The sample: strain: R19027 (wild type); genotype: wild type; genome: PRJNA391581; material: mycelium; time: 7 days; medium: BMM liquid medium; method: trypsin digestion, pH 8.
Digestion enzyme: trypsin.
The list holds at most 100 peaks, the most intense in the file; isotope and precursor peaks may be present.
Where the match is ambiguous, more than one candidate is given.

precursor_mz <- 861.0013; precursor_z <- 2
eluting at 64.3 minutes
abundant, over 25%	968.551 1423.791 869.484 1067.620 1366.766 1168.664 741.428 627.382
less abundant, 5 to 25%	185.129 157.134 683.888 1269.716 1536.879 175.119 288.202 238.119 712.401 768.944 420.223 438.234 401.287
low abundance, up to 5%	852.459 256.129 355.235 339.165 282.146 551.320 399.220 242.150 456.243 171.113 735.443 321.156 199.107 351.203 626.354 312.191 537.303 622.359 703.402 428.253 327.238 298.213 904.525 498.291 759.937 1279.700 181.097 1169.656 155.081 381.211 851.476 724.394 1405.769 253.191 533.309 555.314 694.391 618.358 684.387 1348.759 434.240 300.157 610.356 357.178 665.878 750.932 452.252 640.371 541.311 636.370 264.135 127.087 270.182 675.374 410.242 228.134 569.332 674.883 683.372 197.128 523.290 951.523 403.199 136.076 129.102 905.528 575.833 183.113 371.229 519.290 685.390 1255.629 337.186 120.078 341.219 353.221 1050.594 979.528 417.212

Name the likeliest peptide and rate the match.
AIIGPTTVVQNPEIIR (confidence 99%)

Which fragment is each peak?
- 127.09: int. GP-CO
- 155.08: int. GP
- 157.13: a2
- 171.11: int. IG
- 175.12: y1
- 181.10: int. PT-H2O
- 185.13: b2
- 199.11: int. PT
- 228.13: int. VQ
- 238.12: int. GPT-H2O
- 256.13: int. GPT
- 282.15: int. PTT-H2O
- 288.20: y2
- 298.21: b3
- 300.16: int. PTT
- 327.24: a4
- 355.24: b4
- 357.18: int. GPTT
- 401.29: y3
- 428.25: int. TVVQ
- 498.29: int. PTTVV
- 575.83: y10-H2O^2+
- 610.36: y5-NH3
- 626.35: y11-H2O^2+
- 627.38: y5
- 636.37: b7-H2O
- 674.88: y12-H2O^2+
- 675.37: y12-NH3^2+
- 683.89: y12^2+
- 684.39: y12^2+ isotope
- 712.40: y13^2+
- 724.39: y6-NH3
- 735.44: b8-H2O
- 741.43: y6
- 759.94: y14-H2O^2+
- 768.94: y14^2+
- 851.48: y7-H2O
- 852.46: y7-NH3
- 869.48: y7
- 951.52: y8-NH3
- 968.55: y8
- 1050.59: y9-NH3
- 1067.62: y9
- 1168.66: y10
- 1269.72: y11
- 1348.76: y12-H2O
- 1366.77: y12
- 1405.77: y13-H2O
- 1423.79: y13
- 1536.88: y14

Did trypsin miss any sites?
None were missed.

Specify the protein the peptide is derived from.
Beige protein homolog 1 (SMACR_01350, A0A8S8ZYA7), residues 237 to 252.

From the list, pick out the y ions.
y1, y2, y3, y5, y6, y7, y8, y9, y10, y11, y12, y13 and y14.

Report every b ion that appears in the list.
b2, b3 and b4.